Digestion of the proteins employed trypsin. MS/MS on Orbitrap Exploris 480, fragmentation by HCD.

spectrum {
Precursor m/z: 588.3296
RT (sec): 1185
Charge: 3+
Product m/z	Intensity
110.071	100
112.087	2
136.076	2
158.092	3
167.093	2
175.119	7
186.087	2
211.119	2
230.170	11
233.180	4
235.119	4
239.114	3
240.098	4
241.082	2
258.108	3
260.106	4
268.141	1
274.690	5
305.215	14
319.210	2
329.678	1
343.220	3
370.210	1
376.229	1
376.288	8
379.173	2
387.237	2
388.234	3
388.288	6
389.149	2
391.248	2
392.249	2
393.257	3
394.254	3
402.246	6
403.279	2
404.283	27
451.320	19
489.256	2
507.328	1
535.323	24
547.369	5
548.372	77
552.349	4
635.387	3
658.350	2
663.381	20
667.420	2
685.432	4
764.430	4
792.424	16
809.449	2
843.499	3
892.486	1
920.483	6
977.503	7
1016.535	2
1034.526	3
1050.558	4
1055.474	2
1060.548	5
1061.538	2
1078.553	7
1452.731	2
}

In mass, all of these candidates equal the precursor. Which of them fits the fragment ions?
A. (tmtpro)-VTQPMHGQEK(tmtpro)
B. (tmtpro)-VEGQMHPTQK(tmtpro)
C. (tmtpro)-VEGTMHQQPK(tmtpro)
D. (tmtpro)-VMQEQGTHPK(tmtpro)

Choice D ((tmtpro)-VMQEQGTHPK(tmtpro)). b and y ions with a match: 2 for A, 2 for B, 4 for C and 13 for D.

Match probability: 99%
Peak assignments: 110.071 -> immonium H | 548.372 -> y2 | 404.283 -> b1 | 535.323 -> b2 | 663.381 -> b3 | 451.320 -> y1 | 792.424 -> b4 | 305.215 -> intact tag | 376.288 -> a1 | 977.503 -> b6 | 1078.553 -> b7 | 920.483 -> b5 | 274.690 -> y2^2 | 1060.548 -> b7-H2O | 764.430 -> a4 | 1050.558 -> a7 | 685.432 -> y3 | 235.119 -> internal HP | 240.098 -> internal QE-H2O | 260.106 -> internal MQ | 635.387 -> a3 | 258.108 -> internal QE | 843.499 -> y5 | 239.114 -> internal TH | 158.092 -> internal QG-CO | 343.220 -> y3^2 | 211.119 -> internal TH-CO | 389.149 -> internal MQE | 667.420 -> y3-H2O | 186.087 -> internal QG | 507.328 -> a2 | 892.486 -> a5